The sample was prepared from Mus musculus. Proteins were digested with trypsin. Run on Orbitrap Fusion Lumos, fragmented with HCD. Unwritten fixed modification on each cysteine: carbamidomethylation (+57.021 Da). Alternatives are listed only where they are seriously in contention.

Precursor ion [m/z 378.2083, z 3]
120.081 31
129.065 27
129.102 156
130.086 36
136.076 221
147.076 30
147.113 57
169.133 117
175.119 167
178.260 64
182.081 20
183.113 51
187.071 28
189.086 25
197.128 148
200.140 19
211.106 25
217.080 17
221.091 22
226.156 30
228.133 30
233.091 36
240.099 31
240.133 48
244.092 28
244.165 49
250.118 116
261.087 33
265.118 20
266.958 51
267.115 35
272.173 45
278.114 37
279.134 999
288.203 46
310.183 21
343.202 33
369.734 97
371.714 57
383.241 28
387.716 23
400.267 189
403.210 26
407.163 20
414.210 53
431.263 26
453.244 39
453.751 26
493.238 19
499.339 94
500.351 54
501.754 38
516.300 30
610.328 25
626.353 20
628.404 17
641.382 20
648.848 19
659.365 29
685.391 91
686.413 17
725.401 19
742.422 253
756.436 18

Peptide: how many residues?
Peptide length = 10 residues.

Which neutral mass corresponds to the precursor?
1131.603 Da, i.e. (m/z − 1.00728) × 3.

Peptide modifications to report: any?
None to report.

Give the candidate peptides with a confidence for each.
INYGGEVPKR
Probability correct: 99%

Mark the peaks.
imm. Y: 136.076
y1: 175.119
a2: 200.140
b2-NH3: 211.106
b2: 228.133
internal-GGE: 244.092
internal-YGG: 278.114
y6^2+: 343.202
y7^2+: 371.714
y3-NH3: 383.241
y3: 400.267
y8^2+: 453.244
y4: 499.339
y9-NH3^2+: 501.754
y6: 685.391
y7-NH3: 725.401
y7: 742.422

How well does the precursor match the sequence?
The m/z should be 378.2085 in theory, so the error is -0.5 ppm.